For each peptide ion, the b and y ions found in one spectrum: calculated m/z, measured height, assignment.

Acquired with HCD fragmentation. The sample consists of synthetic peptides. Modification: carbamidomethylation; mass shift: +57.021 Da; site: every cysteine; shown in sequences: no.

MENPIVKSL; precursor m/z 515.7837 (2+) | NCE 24
132.102/6 = y(1); 219.134/17 = y(2); 261.090/81 = b(2); 328.721/9 = y(6)(2+); 347.229/33 = y(3);
375.133/55 = b(3); 385.742/43 = y(7)(2+); 446.297/16 = y(4); 472.186/3 = b(4); 559.381/7 = y(5);
585.270/8 = b(5); 656.434/100 = y(6); 684.339/19 = b(6); 770.477/69 = y(7); 812.433/3 = b(7);
899.520/18 = y(8)

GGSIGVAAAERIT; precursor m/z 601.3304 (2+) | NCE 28
120.066/2 = y(1); 202.082/12 = b(3); 233.150/4 = y(2); 315.166/12 = b(4); 372.188/11 = b(5);
389.251/9 = y(3); 415.740/1 = y(8)(2+); 471.256/15 = b(6); 485.259/14 = b(11)(2+); 500.793/5 = y(10)(2+);
518.293/15 = y(4); 541.801/2 = b(12)(2+); 542.293/9 = b(7); 589.330/33 = y(5); 613.330/5 = b(8);
660.367/54 = y(6); 684.367/2 = b(9); 731.405/100 = y(7); 830.473/20 = y(8); 887.495/72 = y(9);
969.511/5 = b(11); 1000.579/2 = y(10); 1082.595/1 = b(12)

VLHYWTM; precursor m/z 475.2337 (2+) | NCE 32
150.058/100 = y(1); 213.160/5 = b(2); 251.106/27 = y(2); 350.219/92 = b(3); 513.282/36 = b(4);
699.361/12 = b(5); 800.409/12 = b(6)

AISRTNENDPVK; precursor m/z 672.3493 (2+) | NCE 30
147.113/22 = y(1); 185.128/4 = b(2); 246.181/4 = y(2); 343.234/67 = y(3); 428.262/2 = b(4);
458.261/2 = y(4); 501.236/8 = b(9)(2+); 549.762/5 = b(10)(2+); 572.304/4 = y(5); 580.289/3 = y(10)(2+);
643.352/2 = b(6); 772.395/6 = b(7); 815.389/1 = y(7); 886.438/5 = b(8); 916.437/2 = y(8);
1001.465/100 = b(9); 1098.517/2 = b(10); 1159.570/2 = y(10); 1197.586/16 = b(11)

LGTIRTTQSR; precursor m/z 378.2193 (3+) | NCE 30
171.113/3 = b(2); 175.119/5 = y(1); 262.151/2 = y(2); 374.707/3 = y(6)(2+); 390.210/2 = y(3);
431.249/5 = y(7)(2+); 481.773/19 = y(8)(2+); 491.257/2 = y(4); 510.283/100 = y(9)(2+); 592.305/7 = y(5)

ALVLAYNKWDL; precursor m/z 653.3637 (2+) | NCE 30
132.102/11 = y(1); 185.128/100 = b(2); 247.129/15 = y(2); 284.197/91 = b(3); 397.281/16 = b(4);
419.708/1 = y(6)(2+); 433.208/3 = y(3); 468.318/9 = b(5); 511.769/2 = y(8)(2+); 561.303/19 = y(4);
631.381/4 = b(6); 675.346/16 = y(5); 745.424/1 = b(7); 838.409/31 = y(6); 873.519/1 = b(8);
909.446/44 = y(7); 1022.531/31 = y(8); 1059.599/6 = b(9); 1121.599/9 = y(9); 1174.625/8 = b(10)

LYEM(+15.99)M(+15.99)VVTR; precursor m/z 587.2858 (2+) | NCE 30
175.119/17 = y(1); 276.167/46 = y(2); 277.155/56 = b(2); 311.173/3 = y(5)(2+); 375.235/51 = y(3);
384.691/15 = y(6)(2+); 406.197/13 = b(3); 449.212/21 = y(7)(2+); 474.303/22 = y(4); 530.744/65 = y(8)(2+);
553.233/4 = b(4); 621.339/32 = y(5); 700.268/2 = b(5); 768.374/45 = y(6); 799.336/3 = b(6);
897.417/100 = y(7); 898.405/32 = b(7); 1060.480/20 = y(8)

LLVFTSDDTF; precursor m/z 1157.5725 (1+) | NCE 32
166.086/4 = y(1); 227.175/100 = b(2); 267.134/9 = y(2); 326.244/54 = b(3); 473.312/7 = b(4);
574.360/7 = b(5); 584.220/4 = y(5); 685.268/4 = y(6); 832.336/4 = y(7)

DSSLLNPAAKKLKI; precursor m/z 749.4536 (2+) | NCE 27
132.102/1 = y(1); 203.066/3 = b(2); 260.197/31 = y(2); 290.098/14 = b(3); 373.281/9 = y(3);
403.182/33 = b(4); 434.803/5 = y(8)(2+); 491.824/10 = y(9)(2+); 501.376/10 = y(4); 516.266/24 = b(5);
548.366/12 = y(10)(2+); 604.908/8 = y(11)(2+); 619.859/16 = b(12)(2+); 629.471/8 = y(5); 630.309/9 = b(6);
648.424/14 = y(12)(2+); 683.906/100 = b(13)(2+); 691.940/29 = y(13)(2+); 700.508/6 = y(6); 727.362/1 = b(7);
771.545/4 = y(7); 798.399/2 = b(8); 868.598/75 = y(8); 869.436/3 = b(9); 982.641/42 = y(9);
997.531/1 = b(10); 1095.725/17 = y(10); 1125.626/9 = b(11); 1208.809/1 = y(11); 1238.710/17 = b(12)

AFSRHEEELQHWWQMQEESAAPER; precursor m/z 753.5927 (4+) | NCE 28
175.119/28 = y(1); 401.214/58 = y(3); 429.199/9 = b(7)(2+); 472.251/54 = y(4); 493.720/9 = b(8)(2+);
543.289/51 = y(5); 550.262/9 = b(9)(2+); 614.291/11 = b(10)(2+); 622.289/47 = b(14)(3+); 630.321/90 = y(6);
638.285/6 = y(11)(2+); 665.969/8 = b(15)(3+); 682.821/27 = b(11)(2+); 708.655/12 = b(16)(3+); 728.347/8 = b(6);
759.363/62 = y(7); 775.860/29 = b(12)(2+); 868.900/65 = b(13)(2+); 888.406/61 = y(8); 932.929/100 = b(14)(2+);
998.450/56 = b(15)(2+); 1016.464/20 = y(9); 1062.479/22 = b(16)(2+); 1127.000/18 = b(17)(2+); 1147.505/10 = y(10);
1191.521/7 = b(18)(2+); 1227.575/17 = b(10); 1364.634/10 = b(11)

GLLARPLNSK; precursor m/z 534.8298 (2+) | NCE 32
147.113/54 = y(1); 171.113/60 = b(2); 234.145/67 = y(2); 284.197/34 = b(3); 348.188/25 = y(3);
355.234/6 = b(4); 357.716/2 = y(6)(2+); 393.235/12 = y(7)(2+); 418.261/5 = b(8)(2+); 449.777/100 = y(8)(2+);
461.272/4 = y(4); 461.777/4 = b(9)(2+); 506.319/14 = y(9)(2+); 511.335/53 = b(5); 558.325/43 = y(5);
608.388/3 = b(6); 714.426/26 = y(6); 721.472/29 = b(7); 785.463/100 = y(7); 835.515/77 = b(8);
898.547/93 = y(8); 922.547/31 = b(9)

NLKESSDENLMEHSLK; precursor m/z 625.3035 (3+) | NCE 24
228.134/20 = b(2); 486.253/20 = y(8)(2+); 509.228/40 = b(9)(2+); 550.774/40 = y(9)(2+); 565.770/20 = b(10)(2+);
613.330/60 = y(5); 744.371/100 = y(6); 759.841/60 = y(13)(2+); 823.888/80 = y(14)(2+); 857.455/20 = y(7);
903.405/20 = b(8); 1017.448/40 = b(9)

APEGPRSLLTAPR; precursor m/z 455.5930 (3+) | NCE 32
169.097/8 = b(2); 175.119/10 = y(1); 272.172/6 = y(2); 343.209/6 = y(3); 444.257/23 = y(4);
505.809/7 = y(9)(2+); 534.320/84 = y(10)(2+); 557.341/7 = y(5); 598.841/100 = y(11)(2+); 647.367/35 = y(12)(2+);
670.425/2 = y(6); 757.457/3 = y(7); 808.431/2 = b(8); 1022.563/1 = b(10)

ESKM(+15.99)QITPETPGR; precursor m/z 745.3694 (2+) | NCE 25
329.193/40 = y(3); 637.332/40 = y(11)(2+); 656.336/100 = y(6); 680.848/20 = y(12)(2+); 733.355/40 = b(6);
757.384/100 = y(7); 834.403/40 = b(7); 870.468/40 = y(8); 998.527/20 = y(9); 1145.562/40 = y(10)